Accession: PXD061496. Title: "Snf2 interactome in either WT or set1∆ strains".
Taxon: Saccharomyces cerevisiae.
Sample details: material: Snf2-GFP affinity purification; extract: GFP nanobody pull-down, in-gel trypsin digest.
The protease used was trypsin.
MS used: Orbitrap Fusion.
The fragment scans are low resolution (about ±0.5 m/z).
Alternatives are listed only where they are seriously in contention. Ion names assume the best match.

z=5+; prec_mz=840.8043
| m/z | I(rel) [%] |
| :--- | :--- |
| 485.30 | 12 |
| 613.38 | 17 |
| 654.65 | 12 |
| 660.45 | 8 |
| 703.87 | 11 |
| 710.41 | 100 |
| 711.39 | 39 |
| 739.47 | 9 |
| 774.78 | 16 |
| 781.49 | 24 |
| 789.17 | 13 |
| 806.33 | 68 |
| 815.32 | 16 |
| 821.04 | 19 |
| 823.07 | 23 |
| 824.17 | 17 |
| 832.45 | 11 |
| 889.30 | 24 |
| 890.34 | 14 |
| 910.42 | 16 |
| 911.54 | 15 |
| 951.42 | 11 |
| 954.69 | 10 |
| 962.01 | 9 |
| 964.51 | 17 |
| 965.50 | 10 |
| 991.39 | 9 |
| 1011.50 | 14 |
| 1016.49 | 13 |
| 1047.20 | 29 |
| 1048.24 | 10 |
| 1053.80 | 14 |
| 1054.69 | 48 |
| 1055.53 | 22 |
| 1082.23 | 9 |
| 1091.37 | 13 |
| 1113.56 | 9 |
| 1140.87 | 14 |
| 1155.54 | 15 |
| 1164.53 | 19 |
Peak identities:
mz,ion
485.30,y3
613.38,y4
710.41,y5
781.49,y6
910.42,y7
1091.37,b20²⁺
1082.23,b20-H2O²⁺
711.39,y5 isotope
Leading candidate: N(deam)PFNKPNIETGENHN(deam)GQSISNENDVKPISIEAPQFYR (15%) / NPFN(deam)KPNIETGENHN(deam)GQSISNENDVKPISIEAPQFYR (10%) / NPFNKPN(deam)IETGENHN(deam)GQSISNENDVKPISIEAPQFYR (5%) / NPFNKPNIETGEN(deam)HN(deam)GQSISNENDVKPISIEAPQFYR (5%)